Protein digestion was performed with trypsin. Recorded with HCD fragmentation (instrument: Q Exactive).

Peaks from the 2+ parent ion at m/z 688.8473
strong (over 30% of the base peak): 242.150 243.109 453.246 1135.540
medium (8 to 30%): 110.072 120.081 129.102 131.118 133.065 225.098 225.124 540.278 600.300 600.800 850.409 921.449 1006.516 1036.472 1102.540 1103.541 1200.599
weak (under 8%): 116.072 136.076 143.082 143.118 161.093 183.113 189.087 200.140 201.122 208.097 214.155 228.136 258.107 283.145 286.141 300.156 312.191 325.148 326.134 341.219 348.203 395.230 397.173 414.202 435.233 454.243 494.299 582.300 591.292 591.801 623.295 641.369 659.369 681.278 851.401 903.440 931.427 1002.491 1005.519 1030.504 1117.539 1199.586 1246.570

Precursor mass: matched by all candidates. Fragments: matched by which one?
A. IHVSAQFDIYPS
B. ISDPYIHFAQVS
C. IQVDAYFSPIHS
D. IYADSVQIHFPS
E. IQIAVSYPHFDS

C, peptide IQVDAYFSPIHS. Matched b and y ions by option: 0 for A, 1 for B, 9 for C, 0 for D and 2 for E.

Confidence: high
Explained peaks:
242.150,b2
1135.540,y10
453.246,y4
243.109,y2
1036.472,y9
540.278,y5
225.124,b2-NH3
850.409,y7
120.081,F immonium
921.449,y8
110.072,H immonium
225.098,y2-H2O
341.219,b3
435.233,y4-H2O
228.136,int. QV
286.141,int. VDA
200.140,int. QV-CO
136.076,Y immonium
214.155,a2
623.295,y11-H2O(2+)
1246.570,y11-NH3
348.203,int. PIH
903.440,y8-H2O
414.202,int. QVDA